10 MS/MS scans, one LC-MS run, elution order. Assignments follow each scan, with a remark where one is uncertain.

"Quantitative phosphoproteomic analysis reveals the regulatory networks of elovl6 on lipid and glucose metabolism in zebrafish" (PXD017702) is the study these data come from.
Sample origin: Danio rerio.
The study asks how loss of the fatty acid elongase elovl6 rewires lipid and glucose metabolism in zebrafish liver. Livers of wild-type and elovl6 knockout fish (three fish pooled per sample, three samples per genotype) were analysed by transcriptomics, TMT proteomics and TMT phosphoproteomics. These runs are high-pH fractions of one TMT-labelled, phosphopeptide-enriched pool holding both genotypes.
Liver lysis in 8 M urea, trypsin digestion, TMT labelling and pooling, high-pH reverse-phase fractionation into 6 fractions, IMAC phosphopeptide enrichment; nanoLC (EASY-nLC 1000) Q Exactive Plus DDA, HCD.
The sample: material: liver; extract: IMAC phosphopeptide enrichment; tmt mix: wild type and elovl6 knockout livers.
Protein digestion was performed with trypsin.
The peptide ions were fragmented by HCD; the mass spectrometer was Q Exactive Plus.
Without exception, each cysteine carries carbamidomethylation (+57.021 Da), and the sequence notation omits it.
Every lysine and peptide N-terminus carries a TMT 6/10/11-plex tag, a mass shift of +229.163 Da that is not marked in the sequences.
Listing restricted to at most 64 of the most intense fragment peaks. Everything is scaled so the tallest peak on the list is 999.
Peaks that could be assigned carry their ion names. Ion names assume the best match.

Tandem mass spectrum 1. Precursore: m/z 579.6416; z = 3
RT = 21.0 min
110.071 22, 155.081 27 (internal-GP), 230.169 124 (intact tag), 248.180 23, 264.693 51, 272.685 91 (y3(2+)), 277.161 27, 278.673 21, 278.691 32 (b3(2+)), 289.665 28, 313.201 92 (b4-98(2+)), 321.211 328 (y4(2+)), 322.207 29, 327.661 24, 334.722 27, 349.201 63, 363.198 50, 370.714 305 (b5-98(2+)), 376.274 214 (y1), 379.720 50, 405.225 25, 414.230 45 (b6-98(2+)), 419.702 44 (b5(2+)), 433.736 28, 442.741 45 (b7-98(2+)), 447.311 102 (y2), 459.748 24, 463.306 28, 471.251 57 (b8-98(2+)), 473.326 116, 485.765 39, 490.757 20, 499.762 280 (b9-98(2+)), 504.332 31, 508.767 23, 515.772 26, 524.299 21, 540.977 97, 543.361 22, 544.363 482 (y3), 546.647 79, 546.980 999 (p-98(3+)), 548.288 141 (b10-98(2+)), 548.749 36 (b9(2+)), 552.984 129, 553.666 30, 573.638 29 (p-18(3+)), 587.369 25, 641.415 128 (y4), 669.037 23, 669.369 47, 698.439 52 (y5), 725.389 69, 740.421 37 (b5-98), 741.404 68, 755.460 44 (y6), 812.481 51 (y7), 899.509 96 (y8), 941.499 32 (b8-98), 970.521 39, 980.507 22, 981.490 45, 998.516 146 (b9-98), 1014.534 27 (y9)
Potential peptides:
* RGLS[Phospho]DSGGGPPAK (99%)
Monoisotopic mass: 1735.9024 Da; Neutral mass: 1735.903 Da

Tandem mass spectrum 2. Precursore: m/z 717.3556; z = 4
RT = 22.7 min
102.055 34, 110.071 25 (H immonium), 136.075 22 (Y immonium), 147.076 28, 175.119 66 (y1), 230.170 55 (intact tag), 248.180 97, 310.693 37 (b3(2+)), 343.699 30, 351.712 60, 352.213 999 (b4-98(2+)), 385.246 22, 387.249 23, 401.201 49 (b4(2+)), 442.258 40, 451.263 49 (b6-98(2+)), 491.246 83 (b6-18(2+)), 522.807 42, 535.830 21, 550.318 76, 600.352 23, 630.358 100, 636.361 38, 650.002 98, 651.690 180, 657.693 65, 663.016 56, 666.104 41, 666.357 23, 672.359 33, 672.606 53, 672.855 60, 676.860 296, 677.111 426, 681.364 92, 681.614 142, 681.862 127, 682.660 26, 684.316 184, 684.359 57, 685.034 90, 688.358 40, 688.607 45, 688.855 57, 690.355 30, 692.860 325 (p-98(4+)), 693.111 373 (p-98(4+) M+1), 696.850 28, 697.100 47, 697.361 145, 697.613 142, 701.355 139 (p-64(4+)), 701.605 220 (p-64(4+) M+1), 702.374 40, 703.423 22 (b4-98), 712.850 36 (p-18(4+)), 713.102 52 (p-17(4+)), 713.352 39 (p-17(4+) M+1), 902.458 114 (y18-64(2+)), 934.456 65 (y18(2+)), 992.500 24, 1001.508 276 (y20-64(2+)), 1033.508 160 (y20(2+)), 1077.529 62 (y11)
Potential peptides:
* RPHT[Phospho]PTPGIYM[Oxidation]GRPTYGGGPSVSR (60%)
Neutral mass: 2865.393 Da

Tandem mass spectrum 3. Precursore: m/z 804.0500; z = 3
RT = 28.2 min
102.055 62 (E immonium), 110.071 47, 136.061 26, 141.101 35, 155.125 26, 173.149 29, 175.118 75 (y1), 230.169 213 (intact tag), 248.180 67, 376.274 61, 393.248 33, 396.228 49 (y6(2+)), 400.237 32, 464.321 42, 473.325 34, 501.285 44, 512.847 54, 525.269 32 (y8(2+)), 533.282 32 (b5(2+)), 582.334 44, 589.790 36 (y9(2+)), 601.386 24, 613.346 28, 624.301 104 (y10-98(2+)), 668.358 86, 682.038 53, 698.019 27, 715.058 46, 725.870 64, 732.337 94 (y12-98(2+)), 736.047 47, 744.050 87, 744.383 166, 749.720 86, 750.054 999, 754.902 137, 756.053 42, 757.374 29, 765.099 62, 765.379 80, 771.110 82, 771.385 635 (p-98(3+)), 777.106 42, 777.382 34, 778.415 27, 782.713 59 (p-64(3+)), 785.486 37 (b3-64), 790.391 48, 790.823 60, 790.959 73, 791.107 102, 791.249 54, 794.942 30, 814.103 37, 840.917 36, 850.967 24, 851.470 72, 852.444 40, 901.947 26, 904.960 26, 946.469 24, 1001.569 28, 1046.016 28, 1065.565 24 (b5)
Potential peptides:
* M[Oxidation]KDTDS[Phospho]EEEIREAFR (90%)
Monoisotopic mass: 2409.1289 Da; Neutral mass: 2409.128 Da

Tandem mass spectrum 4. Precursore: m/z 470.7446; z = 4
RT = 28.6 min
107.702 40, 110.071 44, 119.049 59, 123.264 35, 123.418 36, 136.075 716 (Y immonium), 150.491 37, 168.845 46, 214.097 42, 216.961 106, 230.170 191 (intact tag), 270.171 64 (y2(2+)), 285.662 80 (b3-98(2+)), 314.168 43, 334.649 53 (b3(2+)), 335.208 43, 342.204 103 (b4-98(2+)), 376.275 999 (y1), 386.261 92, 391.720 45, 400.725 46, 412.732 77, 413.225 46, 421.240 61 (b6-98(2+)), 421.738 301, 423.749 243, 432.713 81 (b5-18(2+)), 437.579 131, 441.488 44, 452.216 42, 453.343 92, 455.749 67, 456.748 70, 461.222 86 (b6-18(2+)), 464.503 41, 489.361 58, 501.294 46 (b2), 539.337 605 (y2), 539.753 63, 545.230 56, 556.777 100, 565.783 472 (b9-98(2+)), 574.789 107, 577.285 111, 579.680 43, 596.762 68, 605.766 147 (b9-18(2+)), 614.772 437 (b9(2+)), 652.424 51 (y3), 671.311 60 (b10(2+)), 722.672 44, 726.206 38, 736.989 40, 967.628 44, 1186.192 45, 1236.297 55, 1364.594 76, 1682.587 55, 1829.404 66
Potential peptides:
* RDS[Phospho]LTGSSDLYK (99%)
Monoisotopic mass: 1878.9494 Da; Neutral mass: 1878.949 Da

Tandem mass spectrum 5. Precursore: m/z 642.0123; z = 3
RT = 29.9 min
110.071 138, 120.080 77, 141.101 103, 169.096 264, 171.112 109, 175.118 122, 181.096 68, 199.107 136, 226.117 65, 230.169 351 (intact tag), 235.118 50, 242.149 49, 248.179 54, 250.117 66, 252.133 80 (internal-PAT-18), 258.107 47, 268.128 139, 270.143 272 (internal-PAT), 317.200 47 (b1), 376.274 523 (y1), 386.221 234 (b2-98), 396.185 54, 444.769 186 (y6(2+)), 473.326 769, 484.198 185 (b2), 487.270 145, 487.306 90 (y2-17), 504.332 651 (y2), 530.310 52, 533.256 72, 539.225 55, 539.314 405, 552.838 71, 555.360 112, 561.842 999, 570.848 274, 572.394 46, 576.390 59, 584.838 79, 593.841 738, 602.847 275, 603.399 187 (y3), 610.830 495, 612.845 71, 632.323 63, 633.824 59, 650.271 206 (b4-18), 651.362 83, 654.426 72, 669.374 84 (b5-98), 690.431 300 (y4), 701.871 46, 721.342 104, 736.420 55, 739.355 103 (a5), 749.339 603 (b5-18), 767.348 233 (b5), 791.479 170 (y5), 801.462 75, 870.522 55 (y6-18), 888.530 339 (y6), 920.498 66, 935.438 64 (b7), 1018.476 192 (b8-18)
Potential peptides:
* SS[Phospho]PSVPATPTSVQK (98%)
Monoisotopic mass: 1923.0120 Da; Neutral mass: 1923.015 Da

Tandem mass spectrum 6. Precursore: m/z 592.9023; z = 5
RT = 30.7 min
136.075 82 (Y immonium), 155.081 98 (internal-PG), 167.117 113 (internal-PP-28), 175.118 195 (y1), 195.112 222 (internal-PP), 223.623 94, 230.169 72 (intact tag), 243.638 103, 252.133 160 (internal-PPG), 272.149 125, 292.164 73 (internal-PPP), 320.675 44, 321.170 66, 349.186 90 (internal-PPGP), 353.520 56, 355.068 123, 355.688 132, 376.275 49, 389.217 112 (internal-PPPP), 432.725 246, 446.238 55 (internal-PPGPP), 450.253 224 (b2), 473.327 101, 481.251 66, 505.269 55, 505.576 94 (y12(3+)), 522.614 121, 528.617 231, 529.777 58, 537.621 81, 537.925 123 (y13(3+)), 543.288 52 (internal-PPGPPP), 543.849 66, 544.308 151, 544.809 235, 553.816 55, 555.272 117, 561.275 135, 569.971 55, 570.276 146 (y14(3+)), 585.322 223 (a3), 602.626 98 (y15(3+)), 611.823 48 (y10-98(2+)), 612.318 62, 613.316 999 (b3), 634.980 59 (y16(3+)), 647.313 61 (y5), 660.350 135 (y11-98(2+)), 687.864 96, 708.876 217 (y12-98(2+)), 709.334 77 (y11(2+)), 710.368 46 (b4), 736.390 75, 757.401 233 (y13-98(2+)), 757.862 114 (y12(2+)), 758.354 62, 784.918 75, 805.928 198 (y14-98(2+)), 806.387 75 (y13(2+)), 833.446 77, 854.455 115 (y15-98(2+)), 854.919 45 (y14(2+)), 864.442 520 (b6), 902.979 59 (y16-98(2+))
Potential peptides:
* YGYPPGPPPPPPPPPPRRS[Phospho]PYPDR (99%)
Monoisotopic mass: 2959.4737 Da; Neutral mass: 2959.475 Da

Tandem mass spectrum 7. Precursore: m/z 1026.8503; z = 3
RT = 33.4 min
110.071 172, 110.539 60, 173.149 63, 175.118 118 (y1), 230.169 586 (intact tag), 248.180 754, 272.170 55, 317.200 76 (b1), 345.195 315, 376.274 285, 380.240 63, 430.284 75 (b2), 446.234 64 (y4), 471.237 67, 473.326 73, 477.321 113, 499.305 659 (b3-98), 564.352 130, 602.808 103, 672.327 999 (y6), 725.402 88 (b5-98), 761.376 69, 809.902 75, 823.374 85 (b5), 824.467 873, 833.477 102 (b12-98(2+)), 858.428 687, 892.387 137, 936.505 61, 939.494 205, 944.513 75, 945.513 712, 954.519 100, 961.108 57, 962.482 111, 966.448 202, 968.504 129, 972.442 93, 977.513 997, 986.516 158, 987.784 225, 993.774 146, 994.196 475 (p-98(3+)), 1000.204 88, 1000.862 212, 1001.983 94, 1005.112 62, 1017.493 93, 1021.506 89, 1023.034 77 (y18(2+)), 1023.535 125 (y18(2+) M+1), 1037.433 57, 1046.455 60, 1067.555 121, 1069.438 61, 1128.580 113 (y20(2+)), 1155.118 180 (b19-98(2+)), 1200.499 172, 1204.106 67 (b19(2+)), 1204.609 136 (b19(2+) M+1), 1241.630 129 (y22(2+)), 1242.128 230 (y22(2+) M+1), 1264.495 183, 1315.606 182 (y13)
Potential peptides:
* SLS[Phospho]PEPNTAISKPTAGTTDPEEAAR (90%)
Monoisotopic mass: 3077.5324 Da; Neutral mass: 3077.529 Da

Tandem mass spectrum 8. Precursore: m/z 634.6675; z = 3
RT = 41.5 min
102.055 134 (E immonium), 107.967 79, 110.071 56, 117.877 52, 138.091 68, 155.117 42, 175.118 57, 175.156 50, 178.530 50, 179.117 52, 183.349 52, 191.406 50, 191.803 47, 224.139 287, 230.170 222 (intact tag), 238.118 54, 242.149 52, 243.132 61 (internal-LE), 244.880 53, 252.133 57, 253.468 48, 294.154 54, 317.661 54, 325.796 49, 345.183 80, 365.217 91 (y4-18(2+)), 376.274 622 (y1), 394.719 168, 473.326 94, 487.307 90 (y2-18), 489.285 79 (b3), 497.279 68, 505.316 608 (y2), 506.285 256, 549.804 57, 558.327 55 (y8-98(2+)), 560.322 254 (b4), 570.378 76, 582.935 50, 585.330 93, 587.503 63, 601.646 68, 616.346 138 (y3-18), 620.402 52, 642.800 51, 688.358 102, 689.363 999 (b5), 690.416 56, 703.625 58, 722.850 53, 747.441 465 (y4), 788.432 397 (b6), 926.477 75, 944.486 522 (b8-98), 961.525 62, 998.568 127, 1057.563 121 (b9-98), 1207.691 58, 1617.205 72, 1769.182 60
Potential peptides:
* TGTAEVSS[Phospho]ILEEK (60%)
* TGTAEVS[Phospho]SILEEK (40%)
Same sequence; the site is what is uncertain.
Neutral mass: 1900.981 Da

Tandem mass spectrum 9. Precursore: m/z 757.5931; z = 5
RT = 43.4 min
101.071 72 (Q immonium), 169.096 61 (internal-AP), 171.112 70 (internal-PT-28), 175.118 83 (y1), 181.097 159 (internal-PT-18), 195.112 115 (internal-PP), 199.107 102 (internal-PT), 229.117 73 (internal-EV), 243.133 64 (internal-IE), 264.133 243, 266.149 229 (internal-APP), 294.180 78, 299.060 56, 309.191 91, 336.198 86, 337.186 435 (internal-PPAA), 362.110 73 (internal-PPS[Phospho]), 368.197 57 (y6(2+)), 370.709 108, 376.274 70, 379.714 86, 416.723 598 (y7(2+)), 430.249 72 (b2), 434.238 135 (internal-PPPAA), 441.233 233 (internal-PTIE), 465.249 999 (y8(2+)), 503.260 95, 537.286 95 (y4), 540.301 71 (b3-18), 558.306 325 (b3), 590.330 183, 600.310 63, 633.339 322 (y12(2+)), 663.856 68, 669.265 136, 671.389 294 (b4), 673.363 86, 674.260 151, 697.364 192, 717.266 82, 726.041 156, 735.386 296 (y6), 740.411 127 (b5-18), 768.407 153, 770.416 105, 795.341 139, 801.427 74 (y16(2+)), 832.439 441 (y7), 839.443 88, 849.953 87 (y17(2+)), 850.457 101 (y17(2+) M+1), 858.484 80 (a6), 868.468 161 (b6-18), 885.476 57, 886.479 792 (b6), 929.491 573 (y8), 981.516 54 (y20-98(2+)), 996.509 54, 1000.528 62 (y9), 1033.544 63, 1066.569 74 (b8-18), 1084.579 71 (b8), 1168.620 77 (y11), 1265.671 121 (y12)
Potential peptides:
* AEQLSQPTIEVLDAPPS[Phospho]PPPAAPPAAPPPTPQHR (90%)
Monoisotopic mass: 3782.9236 Da; Neutral mass: 3782.929 Da

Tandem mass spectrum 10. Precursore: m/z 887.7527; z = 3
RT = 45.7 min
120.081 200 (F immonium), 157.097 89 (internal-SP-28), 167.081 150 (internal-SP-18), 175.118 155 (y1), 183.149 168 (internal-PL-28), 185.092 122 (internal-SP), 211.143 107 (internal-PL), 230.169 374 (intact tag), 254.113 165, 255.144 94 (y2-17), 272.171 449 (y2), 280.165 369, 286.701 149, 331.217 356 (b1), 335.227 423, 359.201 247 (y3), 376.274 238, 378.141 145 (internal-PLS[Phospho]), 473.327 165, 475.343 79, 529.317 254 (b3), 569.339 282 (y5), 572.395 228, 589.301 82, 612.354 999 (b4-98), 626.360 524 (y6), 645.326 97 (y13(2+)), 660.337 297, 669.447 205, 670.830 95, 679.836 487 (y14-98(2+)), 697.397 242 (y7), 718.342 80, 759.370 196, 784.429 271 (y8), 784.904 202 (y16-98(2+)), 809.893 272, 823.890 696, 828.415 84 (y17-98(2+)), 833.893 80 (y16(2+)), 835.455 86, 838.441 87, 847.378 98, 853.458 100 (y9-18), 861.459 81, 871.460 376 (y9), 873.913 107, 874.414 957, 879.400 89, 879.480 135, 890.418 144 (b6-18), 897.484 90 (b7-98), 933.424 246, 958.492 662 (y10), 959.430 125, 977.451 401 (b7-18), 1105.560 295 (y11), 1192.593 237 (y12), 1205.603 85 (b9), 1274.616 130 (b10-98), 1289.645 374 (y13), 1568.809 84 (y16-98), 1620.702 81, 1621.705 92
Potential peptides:
* TPTT[Phospho]PTSPLS[Phospho]PSFSSSAGPLSPR (90%)
* TPTTPTS[Phospho]PLS[Phospho]PSFSSSAGPLSPR (5%)
Same sequence; the site is what is uncertain.
Monoisotopic mass: 2660.2339 Da; Neutral mass: 2660.236 Da